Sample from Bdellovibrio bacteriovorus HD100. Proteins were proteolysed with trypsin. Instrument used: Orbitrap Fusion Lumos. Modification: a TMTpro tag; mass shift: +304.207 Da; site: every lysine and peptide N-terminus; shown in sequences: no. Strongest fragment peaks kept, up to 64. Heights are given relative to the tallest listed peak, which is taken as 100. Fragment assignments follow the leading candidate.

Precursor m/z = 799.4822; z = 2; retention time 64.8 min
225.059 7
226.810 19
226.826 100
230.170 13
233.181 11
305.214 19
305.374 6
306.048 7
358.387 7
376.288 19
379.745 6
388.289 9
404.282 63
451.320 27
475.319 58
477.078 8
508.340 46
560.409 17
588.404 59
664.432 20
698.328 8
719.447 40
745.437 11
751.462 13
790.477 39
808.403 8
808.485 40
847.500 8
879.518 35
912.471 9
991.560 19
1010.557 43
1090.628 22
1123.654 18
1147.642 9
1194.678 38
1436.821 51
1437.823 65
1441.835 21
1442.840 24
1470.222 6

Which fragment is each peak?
[(451.320, "y1"), (508.340, "y2"), (664.432, "y4"), (751.462, "y5"), (808.485, "y6"), (879.518, "y7"), (1010.557, "y8"), (1123.654, "y9"), (1194.678, "y10"), (404.282, "b1"), (475.319, "b2"), (588.404, "b3"), (719.447, "b4"), (790.477, "b5"), (847.500, "b6"), (991.560, "b8"), (1090.628, "b9"), (1147.642, "b10"), (376.288, "a1"), (560.409, "a3"), (305.214, "cleaved tag")]

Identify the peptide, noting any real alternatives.
VAIMAGSGVGK (99%)

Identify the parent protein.
Flagellum-specific ATP synthase (fliI, Q6MHY3), residues 165 to 175.

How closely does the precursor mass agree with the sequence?
Theoretical m/z 799.4832; mass error -1.2 ppm.

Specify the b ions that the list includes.
b1, b2, b3, b4, b5, b6, b8, b9 and b10.